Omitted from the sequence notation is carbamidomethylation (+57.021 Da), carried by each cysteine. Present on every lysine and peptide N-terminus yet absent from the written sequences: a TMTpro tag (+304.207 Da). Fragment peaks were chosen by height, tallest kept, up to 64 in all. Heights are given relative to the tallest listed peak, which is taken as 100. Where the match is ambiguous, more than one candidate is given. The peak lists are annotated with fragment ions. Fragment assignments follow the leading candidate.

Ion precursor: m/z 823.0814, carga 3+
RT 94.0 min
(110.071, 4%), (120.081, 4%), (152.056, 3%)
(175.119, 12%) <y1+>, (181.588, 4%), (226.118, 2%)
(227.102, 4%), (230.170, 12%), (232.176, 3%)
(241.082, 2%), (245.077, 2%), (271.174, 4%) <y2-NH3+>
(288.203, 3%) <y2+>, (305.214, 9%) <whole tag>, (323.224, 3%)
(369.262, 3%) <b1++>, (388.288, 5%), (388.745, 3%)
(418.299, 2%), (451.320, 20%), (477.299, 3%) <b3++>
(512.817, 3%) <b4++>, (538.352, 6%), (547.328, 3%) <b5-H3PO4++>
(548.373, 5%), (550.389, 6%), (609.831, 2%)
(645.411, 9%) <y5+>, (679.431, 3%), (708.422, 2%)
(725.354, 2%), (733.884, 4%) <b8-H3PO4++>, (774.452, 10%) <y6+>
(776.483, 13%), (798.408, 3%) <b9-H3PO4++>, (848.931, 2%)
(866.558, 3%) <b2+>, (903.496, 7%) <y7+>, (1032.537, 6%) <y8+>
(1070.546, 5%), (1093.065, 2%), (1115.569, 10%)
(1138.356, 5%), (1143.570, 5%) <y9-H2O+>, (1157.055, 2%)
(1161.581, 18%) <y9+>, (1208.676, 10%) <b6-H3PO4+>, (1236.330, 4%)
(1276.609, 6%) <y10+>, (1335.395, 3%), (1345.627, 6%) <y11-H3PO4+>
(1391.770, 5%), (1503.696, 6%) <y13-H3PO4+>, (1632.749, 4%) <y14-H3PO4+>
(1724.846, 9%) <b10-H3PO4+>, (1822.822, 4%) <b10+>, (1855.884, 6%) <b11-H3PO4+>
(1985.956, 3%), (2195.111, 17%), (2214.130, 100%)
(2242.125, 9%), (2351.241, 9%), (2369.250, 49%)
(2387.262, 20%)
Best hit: KESAS[Phospho]DEEEEMLLLR
Probability correct: 99%
Elemental formula: C89[13C]14H174N21[15N]4O39PS; Error: +0.5 ppm; Intensity explained: 30%; Observed mass: 2466.222 Da; Residues the ladder does not order: M11-L13

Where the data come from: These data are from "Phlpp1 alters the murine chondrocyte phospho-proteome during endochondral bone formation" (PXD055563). Taxon: Mus musculus. Conditions of this sample: material: chondrocytes; extract: phosphopeptide enriched (Fe-NTA); fraction: 04. The digestion used trypsin. The peptides were measured on Orbitrap Fusion Lumos.